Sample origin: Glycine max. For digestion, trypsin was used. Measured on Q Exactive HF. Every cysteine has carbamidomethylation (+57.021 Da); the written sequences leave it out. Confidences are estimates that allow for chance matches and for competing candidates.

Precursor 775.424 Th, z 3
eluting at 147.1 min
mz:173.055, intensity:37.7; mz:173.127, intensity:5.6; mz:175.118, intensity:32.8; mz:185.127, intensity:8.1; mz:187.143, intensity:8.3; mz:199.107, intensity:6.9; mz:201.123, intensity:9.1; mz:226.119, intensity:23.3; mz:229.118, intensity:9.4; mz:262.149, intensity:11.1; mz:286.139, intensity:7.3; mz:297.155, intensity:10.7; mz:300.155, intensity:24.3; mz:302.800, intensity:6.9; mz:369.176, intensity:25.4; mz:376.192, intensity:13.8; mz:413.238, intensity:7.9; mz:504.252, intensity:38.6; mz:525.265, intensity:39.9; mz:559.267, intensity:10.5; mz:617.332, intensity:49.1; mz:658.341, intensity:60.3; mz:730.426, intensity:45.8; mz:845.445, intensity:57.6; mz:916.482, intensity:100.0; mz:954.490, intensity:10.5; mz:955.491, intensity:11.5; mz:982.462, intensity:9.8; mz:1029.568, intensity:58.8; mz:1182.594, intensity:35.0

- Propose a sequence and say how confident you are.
  VTDKDVPQALDILADILQNSR, probability 0.99

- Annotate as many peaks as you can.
  a2+ 173.127, y1+ 175.118, internal-AL 185.127, b2+ 201.123, internal-PQ 226.119, internal-LD 229.118, y2+ 262.149, internal-PQA 297.155, internal-ALD 300.155, y3+ 376.192, internal-ALDI 413.238, y4+ 504.252, internal-PQALD 525.265, b5+ 559.267, y5+ 617.332, b6+ 658.341, y6+ 730.426, y7+ 845.445, y8+ 916.482, b9+ 954.490, b9+ 13C 955.491, y9+ 1029.568, b11+ 1182.594

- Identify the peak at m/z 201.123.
  It is b2+ at m/z 201.123: the first 2 residues (VT), charge 1+.

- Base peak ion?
  Peak at m/z 916.482, assigned y8+: the last 8 residues (ADILQNSR), charge 1+.